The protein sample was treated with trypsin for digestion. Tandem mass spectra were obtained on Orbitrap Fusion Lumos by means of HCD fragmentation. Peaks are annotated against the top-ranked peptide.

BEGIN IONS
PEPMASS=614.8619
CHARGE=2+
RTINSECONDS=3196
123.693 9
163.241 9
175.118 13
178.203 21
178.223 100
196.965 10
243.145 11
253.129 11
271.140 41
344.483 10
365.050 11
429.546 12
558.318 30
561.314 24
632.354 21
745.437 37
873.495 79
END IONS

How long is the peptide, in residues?
Number of residues: 10.

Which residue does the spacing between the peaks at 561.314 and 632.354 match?
The two peaks differ by 71.040; this matches alanine (A), residue mass 71.037.

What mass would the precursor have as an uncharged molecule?
Evaluating 2 × (m/z − 1.00728) gives 1227.709 Da.

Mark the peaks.
y1+ = 175.118; y5+ = 561.314; y6+ = 632.354; y7+ = 745.437; y8+ = 873.495; y9++ = 558.318

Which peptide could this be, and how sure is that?
IK(+114.04)QLAAFAPR
ID confidence: secure, 99%

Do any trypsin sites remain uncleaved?
Missed cleavages: none.

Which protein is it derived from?
Transmembrane protein 201 (TMEM201, Q5SNT2), residues 132 to 141.

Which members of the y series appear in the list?
y1, y5, y6, y7, y8 and y9.